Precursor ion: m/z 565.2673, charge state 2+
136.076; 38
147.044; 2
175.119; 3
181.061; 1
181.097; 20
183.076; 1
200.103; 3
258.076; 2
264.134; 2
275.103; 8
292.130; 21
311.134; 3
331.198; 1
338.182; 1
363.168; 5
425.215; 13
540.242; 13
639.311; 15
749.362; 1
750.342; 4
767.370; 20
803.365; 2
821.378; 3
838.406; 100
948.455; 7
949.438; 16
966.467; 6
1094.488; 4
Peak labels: 175.12 [y1] | 338.18 [y2] | 425.22 [y3] | 540.24 [y4] | 639.31 [y5] | 767.37 [y6] | 838.41 [y7] | 966.47 [y8] | 292.13 [b2] | 363.17 [b3] | 749.36 [y6-18] | 750.34 [y6-17] | 821.38 [y7-17] | 948.46 [y8-18] | 949.44 [y8-17] | 275.10 [b2-17] | 264.13 [a2] | 200.10 [QA internal] | 136.08 [Imm-Y]
Possible peptides:
1. YQAQVDSYR, confident
PTMs: none; Chemical formula: C49H72N14O17; Calculated mass: 1128.5200 Da; Mass error: +0.1 ppm; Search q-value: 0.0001

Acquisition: The study covers Spodoptera frugiperda and Trichoplusia ni. The sample: strain: High Five; material: cells; extract: tryptic peptides, high pH reversed-phase prefractionated; method: MaxQuant Andromeda peak list, HCD FTMS. The sample was digested using trypsin. Charge deconvolution was applied to those fragments whose charge was readable.